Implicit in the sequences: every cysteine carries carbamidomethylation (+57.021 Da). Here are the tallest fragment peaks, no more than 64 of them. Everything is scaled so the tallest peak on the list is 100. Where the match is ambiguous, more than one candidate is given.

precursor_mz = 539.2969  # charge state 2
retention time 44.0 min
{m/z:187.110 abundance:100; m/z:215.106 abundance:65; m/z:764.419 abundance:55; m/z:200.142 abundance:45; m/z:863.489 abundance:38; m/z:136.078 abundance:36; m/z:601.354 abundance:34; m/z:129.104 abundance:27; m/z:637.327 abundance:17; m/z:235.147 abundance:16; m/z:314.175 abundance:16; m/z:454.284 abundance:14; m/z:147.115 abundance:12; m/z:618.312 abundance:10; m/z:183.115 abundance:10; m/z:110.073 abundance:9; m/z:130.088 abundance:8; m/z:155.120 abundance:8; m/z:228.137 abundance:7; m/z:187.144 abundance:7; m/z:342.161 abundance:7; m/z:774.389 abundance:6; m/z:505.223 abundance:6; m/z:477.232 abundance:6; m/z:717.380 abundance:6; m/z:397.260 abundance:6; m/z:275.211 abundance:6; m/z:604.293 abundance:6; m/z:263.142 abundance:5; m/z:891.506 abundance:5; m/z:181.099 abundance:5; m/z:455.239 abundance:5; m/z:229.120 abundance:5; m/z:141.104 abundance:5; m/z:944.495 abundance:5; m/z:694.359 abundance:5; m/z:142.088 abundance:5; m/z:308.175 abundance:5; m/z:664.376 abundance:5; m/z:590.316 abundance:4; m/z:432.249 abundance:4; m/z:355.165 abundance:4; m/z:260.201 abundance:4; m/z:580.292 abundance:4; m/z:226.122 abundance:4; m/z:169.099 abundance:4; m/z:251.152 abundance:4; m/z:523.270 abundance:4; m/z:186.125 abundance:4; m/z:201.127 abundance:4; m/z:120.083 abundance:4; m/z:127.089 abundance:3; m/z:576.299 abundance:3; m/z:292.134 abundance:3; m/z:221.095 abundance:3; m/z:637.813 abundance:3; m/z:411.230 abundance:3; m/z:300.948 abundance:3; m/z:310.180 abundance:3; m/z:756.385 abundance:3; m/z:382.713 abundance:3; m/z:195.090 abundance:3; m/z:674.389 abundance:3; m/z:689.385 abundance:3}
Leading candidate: DVVYFGHLK (high)
Modified residues: none; Monoisotopic mass: 1076.5655 Da; Error: +12.8 ppm; Share of listed intensity explained: 66%; Bonds covered: 7 of 8; Protein match: TerD family protein (RAK27_13145, A0AAW9JVI9); Residues: 71-79; Taxon: Carnobacterium maltaromaticum; Observed mass: 1076.579 Da; Order not fixed by the main ion series: D1-V2
Identified fragments:
110.07,imm(H)
120.08,imm(F)
129.10,y1-H2O+
130.09,y1-NH3+
136.08,imm(Y)
147.12,y1+
187.11,a2+
195.09,internal-GH
215.11,b2+
235.15,internal-VY-CO
251.15,internal-HL
260.20,y2+
263.14,internal-VY
308.18,internal-GHL
314.18,b3+
342.16,internal-FGH
382.71,y6++
397.26,y3+
432.25,y7++
454.28,y4+
505.22,internal-YFGH
601.35,y5+
764.42,y6+
863.49,y7+
Probably co-isolated: NILDNTGIHPETYK, 3+, precursor 538.95. Ions: b2+ 228.14, y2+ 310.18, y3+ 411.23, y5+ 637.33, y6+ 774.39, y8+ 944.50

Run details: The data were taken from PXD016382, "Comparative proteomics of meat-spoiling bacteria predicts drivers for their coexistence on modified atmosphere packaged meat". The sample: material: bacterial cells; medium: meat simulation medium; time: exponential growth phase. For digestion, trypsin was used. For these measurements the instrument was Q Exactive HF-X and fragmentation was done by HCD.